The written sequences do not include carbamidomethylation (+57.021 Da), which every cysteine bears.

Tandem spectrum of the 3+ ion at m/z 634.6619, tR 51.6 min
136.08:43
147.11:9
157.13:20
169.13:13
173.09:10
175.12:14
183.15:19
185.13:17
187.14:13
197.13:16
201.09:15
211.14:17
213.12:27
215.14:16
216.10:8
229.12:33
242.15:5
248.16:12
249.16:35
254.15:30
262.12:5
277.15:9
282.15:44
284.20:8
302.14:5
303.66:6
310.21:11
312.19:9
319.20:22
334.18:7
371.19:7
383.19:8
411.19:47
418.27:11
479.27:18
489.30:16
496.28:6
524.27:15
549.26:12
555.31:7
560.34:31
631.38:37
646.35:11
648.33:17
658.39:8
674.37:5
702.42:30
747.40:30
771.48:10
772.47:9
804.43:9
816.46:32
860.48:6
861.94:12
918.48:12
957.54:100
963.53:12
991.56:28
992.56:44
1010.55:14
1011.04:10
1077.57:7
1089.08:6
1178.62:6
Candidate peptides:
#1 (-17.03)-QAVEIAETNFNAAAAVATK - near certain
Calculated monoisotopic mass: 1900.9531 Da
Error: +5.7 ppm
Precursor neutral mass: 1900.964 Da
Order not shown by the fragments: Q1-V3, A6-E7
Fragment matches:
147.11  y_1
248.16  y_2
319.20  y_3
418.27  y_4
489.30  y_5
560.34  y_6
631.38  y_7
702.42  y_8
816.46  y_9
963.53  y_10
1077.57  y_11
1178.62  y_12
282.15  b_3
411.19  b_4
524.27  b_5
254.15  a_3
383.19  a_4
242.15  internal AAV
302.14  internal AET

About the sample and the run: Species of origin: Burkholderia sp. H5.7(2011). The sample: strain: SRS-46; genome: SAMN08567954; material: cells; treatment: uranyl nitrate; dose: 1000 µM uranium; time: 1 day; medium: 4 M medium with 0.04% yeast extract. Proteolysis was carried out with trypsin. Spectra were acquired on Q Exactive.